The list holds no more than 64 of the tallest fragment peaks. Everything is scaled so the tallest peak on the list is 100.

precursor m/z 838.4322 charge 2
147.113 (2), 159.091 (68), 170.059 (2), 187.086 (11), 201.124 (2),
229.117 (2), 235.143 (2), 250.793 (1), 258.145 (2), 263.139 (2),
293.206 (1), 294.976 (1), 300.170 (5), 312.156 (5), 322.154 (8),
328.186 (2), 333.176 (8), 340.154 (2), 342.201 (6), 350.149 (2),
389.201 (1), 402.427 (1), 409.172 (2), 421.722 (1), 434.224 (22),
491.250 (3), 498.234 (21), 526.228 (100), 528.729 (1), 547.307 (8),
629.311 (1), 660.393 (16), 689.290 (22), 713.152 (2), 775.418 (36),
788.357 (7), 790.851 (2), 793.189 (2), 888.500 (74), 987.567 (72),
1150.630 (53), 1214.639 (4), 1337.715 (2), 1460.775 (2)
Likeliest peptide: (pyro)-QDIWYVIDLLTGEK, probability 0.99
Formula: C79H118N16O24; Calculated mass: 1674.8505 Da; Explained intensity: 93%; Bond coverage: 9 of 13; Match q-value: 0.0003; From protein: Serine/threonine-protein kinase/endoribonuclease IRE1 (ERN1, O75460); Neutral mass: 1674.850 Da
Peaks accounted for: y(1) = 147.11, imm(W) = 159.09, internal-DI-CO = 201.12, internal-DI = 229.12, internal-YV-CO = 235.14, y(2)-H2O = 258.15, internal-YV = 263.14, internal-IW = 300.17, a(3) = 312.16, internal-WY-CO = 322.15, internal-VID = 328.19, y(3) = 333.18, internal-IDL = 342.20, internal-WY = 350.15, y(4) = 434.22, internal-YVID = 491.25, a(4) = 498.23, b(4) = 526.23, y(5) = 547.31, y(6) = 660.39, b(5) = 689.29, y(7) = 775.42, b(6) = 788.36, y(8) = 888.50, y(9) = 987.57, y(10) = 1150.63

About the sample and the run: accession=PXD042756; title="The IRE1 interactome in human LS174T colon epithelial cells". The sample derives from Homo sapiens. The sample: strain: LS174T; material: colon epithelial cell line. The proteins underwent trypsin digestion. MS used: Q Exactive. Charge deconvolution was applied to those fragments whose charge was readable.